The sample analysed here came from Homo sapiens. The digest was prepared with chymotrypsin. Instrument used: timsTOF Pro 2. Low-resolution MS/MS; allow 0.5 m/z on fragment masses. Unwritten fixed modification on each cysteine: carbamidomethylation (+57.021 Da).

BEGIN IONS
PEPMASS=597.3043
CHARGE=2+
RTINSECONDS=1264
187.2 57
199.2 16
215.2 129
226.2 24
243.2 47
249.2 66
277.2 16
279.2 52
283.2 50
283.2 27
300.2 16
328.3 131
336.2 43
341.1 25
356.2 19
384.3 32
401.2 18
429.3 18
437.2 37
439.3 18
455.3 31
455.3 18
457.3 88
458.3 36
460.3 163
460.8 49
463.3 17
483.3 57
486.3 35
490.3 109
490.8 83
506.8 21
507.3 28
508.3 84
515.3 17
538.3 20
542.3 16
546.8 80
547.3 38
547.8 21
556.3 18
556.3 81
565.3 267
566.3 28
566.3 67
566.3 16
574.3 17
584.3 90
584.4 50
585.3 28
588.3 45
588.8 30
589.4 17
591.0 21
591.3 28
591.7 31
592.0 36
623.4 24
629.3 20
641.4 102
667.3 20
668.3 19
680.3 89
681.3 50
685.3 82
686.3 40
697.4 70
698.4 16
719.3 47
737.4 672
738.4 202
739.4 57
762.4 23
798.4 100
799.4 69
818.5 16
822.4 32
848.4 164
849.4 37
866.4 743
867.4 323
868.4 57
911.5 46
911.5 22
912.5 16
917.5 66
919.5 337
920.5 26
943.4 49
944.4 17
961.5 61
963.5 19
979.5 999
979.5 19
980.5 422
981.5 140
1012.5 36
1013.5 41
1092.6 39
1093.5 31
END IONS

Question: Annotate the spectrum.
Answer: 283.2 [y2 +TY], 508.3 [y4 +PK], 565.3 [y5 +G], 680.3 [y6 +D], 737.4 [y7 +G], 866.4 [y8 +E], 979.5 [y9 +L], 1092.6 [y10 +L], 546.8 [y10++], 215.2 [b2 +TL], 328.3 [b3 +L], 457.3 [b4 +E], 629.3 [b6 +GD], 911.5 [b9 +GPK], 1012.5 [b10 +T], 547.3 [y5-H2O], 719.3 [y7-H2O], 848.4 [y8-H2O], 961.5 [y9-H2O], 187.2 [a2], 486.3 [a5], 490.3 [y4-H2O or y9++], 588.3 [p-H2O++], 458.3 [b4 isotope], 566.3 [y5 isotope], 681.3 [y6 isotope], 738.4 [y7 isotope], 867.4 [y8 isotope], 1093.5 [y10 isotope]

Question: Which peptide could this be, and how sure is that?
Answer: TLLEGDGPKTY
Certainty: confident
Next best: none

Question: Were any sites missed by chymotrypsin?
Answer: 2, on the C-terminal side of L2 and L3.

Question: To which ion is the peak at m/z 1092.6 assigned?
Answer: Peak at m/z 1092.6, assigned y10: the last 10 residues (LLEGDGPKTY), charge 1+.

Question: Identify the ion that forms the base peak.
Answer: m/z 979.5 represents y9, namely the last 9 residues (LEGDGPKTY), charge 1+.